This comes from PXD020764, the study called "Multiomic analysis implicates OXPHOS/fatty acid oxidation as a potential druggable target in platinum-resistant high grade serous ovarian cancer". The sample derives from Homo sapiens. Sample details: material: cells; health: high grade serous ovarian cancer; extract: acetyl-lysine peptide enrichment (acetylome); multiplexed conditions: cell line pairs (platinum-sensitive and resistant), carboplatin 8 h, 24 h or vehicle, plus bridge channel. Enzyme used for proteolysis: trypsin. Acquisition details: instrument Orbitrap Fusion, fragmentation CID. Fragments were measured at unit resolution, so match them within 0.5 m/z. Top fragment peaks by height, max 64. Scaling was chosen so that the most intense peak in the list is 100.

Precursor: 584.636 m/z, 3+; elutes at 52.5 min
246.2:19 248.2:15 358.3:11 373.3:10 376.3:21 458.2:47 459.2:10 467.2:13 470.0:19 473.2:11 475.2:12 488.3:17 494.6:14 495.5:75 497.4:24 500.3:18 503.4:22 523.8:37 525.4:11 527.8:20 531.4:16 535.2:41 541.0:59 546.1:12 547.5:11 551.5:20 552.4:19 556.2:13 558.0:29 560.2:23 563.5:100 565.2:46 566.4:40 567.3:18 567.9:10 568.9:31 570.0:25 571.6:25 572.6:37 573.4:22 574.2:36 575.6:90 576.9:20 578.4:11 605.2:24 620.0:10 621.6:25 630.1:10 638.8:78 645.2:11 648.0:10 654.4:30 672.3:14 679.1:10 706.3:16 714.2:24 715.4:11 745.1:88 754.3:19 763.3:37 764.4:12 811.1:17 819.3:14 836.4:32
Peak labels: 495.5 (b(6)++) | 541.0 (y(9)++) | 458.2 (y(4) or a(2)) | 763.3 (y(7)) | 523.8 (b(7)++) | 574.2 (b(8)++) | 605.2 (y(5)) | 246.2 (y(2)) | 706.3 (y(6)) | 672.3 (b(4)) | 819.3 (b(5)) | 467.2 (y(8)++) | 764.4 (y(7) iso1) | 648.0 (b(9)++)
Ranked matches:
- (tmt)-QQEGFK(ac)GTFPDAR: firm
Modifications: a TMT 6/10/11-plex tag on the N-terminus and acetylation on K6
Calculated monoisotopic mass: 1750.8841 Da
Explained intensity: 25%
Bonds covered: 7 of 12
Measured neutral mass: 1750.886 Da
Residues the ladder does not order: Q1-G4, P10-D11, A12-R13